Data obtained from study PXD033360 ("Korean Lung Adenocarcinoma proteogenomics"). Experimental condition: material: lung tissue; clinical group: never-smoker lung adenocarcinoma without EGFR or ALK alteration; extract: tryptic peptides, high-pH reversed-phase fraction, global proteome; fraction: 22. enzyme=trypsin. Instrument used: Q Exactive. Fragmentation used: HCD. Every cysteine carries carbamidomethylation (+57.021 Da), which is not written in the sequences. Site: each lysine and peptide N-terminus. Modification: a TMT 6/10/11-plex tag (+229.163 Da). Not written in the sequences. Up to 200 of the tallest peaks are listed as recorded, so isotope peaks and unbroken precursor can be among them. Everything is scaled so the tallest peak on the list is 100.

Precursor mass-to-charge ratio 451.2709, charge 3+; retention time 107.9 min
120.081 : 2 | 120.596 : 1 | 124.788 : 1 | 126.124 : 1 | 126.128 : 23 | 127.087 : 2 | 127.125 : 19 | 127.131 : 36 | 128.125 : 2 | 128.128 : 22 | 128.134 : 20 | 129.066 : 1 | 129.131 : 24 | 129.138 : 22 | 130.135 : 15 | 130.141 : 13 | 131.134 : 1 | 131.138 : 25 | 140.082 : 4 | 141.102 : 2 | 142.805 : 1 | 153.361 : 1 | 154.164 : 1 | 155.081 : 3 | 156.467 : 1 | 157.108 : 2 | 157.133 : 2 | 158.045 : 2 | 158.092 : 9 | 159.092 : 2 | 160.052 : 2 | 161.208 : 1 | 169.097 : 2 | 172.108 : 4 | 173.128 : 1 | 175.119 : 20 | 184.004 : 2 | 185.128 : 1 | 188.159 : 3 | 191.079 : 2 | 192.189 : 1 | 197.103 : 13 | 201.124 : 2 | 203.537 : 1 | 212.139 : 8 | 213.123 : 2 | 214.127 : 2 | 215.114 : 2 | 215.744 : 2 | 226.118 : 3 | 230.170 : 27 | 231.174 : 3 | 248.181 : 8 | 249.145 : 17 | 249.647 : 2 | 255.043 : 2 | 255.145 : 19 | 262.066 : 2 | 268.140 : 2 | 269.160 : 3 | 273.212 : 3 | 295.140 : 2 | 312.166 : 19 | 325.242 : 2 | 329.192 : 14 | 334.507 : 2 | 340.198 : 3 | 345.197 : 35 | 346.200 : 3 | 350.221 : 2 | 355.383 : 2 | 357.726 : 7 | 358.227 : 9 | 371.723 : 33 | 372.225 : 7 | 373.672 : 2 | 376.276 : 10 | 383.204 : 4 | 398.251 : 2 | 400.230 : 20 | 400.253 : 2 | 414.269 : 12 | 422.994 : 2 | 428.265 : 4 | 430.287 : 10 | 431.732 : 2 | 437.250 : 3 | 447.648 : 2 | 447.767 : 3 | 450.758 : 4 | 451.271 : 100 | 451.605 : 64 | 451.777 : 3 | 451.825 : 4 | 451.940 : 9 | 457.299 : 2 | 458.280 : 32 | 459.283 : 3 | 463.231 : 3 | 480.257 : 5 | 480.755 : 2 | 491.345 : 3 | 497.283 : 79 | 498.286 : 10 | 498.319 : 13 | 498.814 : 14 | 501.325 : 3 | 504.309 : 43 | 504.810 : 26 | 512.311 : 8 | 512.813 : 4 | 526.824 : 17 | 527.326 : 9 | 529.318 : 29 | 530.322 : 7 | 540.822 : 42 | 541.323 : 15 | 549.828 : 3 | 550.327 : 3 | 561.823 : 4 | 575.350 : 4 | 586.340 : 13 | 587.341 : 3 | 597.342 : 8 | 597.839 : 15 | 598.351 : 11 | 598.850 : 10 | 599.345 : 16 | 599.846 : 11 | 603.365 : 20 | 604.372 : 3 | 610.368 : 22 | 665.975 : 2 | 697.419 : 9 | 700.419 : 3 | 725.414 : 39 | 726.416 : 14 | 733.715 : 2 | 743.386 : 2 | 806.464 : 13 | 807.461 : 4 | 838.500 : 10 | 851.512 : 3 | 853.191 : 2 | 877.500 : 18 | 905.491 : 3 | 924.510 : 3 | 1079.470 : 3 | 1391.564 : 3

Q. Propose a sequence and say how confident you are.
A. DLAGRLPAGPR
Reliability: 0.99

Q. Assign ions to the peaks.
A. reporter ion = 126.12, reporter ion = 126.13, int(GP-CO) = 127.09, reporter ion = 127.13, reporter ion = 127.13, reporter ion = 128.13, reporter ion = 128.13, reporter ion = 128.13, int(AG) = 129.07, reporter ion = 129.13, reporter ion = 129.14, reporter ion = 130.14, reporter ion = 130.14, reporter ion = 131.13, reporter ion = 131.14, int(PA-CO) = 141.10, int(GP) = 155.08, y1-H2O = 157.11, int(LA-CO) = 157.13, y1-NH3 = 158.09, int(PA) = 169.10, y1 = 175.12, int(LA) = 185.13, int(PAG) = 226.12, tag ion = 230.17, tag ion M+1 = 231.17, y5++ = 249.15, y5++ M+1 = 249.65, y2-NH3 = 255.15, y3-NH3 = 312.17, y3 = 329.19, b1 = 345.20, b1 M+1 = 346.20, b5++ = 371.72, b5++ M+1 = 372.23, y4-NH3 = 383.20, int(LAGR) = 398.25, y4 = 400.23, b6++ = 428.27, a2 = 430.29, y9++ = 447.77, prec+++ = 451.27, prec+++ M+1 = 451.61, prec+++ M+2 = 451.94, b2 = 458.28, b2 M+1 = 459.28, y5-NH3 = 480.26, y5 = 497.28, y5 M+1 = 498.29, a3 = 501.33, y10++ = 504.31, y10++ M+1 = 504.81, b8++ = 512.31, b8++ M+1 = 512.81, b3 = 529.32, b3 M+1 = 530.32, b9++ = 540.82, b9++ M+1 = 541.32, b4 = 586.34, b4 M+1 = 587.34, y6 = 610.37, b5-NH3 = 725.41, b5-NH3 M+1 = 726.42, y8-NH3 = 806.46, y8-NH3 M+1 = 807.46, b6-NH3 = 838.50, y9-NH3 = 877.50